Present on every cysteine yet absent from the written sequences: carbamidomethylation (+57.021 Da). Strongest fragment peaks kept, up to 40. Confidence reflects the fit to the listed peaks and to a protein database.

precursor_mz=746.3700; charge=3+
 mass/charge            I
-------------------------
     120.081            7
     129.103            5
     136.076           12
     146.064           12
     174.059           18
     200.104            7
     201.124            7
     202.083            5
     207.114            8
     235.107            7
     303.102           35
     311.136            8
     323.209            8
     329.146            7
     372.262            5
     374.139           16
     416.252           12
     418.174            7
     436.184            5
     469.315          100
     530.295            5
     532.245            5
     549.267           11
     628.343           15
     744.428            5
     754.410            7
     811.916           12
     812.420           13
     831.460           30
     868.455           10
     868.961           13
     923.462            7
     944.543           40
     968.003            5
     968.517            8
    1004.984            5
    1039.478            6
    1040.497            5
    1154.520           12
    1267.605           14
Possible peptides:
* [Acetyl]-MEAQIDTNVEHMIVDPPKK [0.90]
Mods: acetylation on the N-terminus | Formula: C96H157N25O32S2 | Precursor mass error: +0.6 ppm | Share of listed intensity explained: 54% | Cleavages seen: 8 of 18 | Source protein: BRCA2-interacting transcriptional repressor EMSY (EMSY, Q7Z589) | Residues: 1155-1173 | Species: Homo sapiens | Precursor neutral mass: 2236.088 Da
Peak annotations:
372.262 → y3
469.315 → y4
754.410 → y13++
811.916 → y14++
868.455 → y15++
968.003 → y17++
174.059 → b1
303.102 → b2
374.139 → b3
129.103 → y1-H2O
146.064 → a1
200.104 → int AQ
311.136 → int EAQ-H2O
323.209 → int PPK
329.146 → int EAQ
812.420 → y14++ 13C
868.961 → y15++ 13C

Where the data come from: Sample from Homo sapiens. MS2 fragmentation method: HCD.